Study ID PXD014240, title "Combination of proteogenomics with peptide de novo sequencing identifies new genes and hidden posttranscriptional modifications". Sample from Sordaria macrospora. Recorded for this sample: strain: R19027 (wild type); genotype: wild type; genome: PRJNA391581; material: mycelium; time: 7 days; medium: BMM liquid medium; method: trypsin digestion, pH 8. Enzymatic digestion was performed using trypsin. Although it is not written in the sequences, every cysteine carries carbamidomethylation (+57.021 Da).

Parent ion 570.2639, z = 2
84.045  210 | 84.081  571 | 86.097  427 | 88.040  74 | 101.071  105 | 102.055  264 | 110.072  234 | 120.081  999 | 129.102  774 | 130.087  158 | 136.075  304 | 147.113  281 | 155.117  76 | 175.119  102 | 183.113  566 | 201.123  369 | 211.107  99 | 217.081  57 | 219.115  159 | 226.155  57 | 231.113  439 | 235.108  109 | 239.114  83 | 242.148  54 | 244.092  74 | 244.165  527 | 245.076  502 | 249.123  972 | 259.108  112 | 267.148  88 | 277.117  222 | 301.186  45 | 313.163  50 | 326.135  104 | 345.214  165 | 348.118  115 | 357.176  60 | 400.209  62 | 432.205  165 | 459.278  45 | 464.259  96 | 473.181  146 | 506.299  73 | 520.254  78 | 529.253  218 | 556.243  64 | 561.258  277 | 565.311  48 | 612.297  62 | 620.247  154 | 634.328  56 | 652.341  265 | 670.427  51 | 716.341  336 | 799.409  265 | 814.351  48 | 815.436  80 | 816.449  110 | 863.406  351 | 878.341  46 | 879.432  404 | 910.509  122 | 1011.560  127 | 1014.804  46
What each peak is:
| m/z | ion |
|---|---|
| 147.113 | y1 |
| 244.165 | y2 |
| 345.214 | y3 |
| 716.341 | y6 |
| 863.406 | y7 |
| 432.205 | y7++ |
| 277.117 | b2 |
| 129.102 | y1-H2O |
| 130.087 | y1-NH3 |
| 226.155 | y2-H2O |
| 464.259 | y4-H2O |
| 565.311 | y5-CH4SO |
| 652.341 | y6-CH4SO |
| 799.409 | y7-CH4SO |
| 400.209 | y7-CH4SO++ |
| 259.108 | b2-H2O |
| 878.341 | b7-H2O |
| 102.055 | a1 |
| 249.123 | a2 |
| 561.258 | p-H2O++ |
| 473.181 | internal-SM(ox)HT |
| 84.045 | Imm-E-H2O |
| 84.081 | Imm-K-NH3 |
| 110.072 | Imm-H |
| 120.081 | Imm-F |
Putative peptide: EFFSM(ox)HTPK
ID confidence: 99%
Modified residues: oxidation on M5 | Calculated mass: 1138.5117 Da | Error: +1.3 ppm | Cleavages seen: 5 of 8 | Source protein: Uncharacterized protein (SMACR_07760, A0A8S8ZPT6) | Organism: Sordaria macrospora | Order taken from the database: E1-F2, S4-H6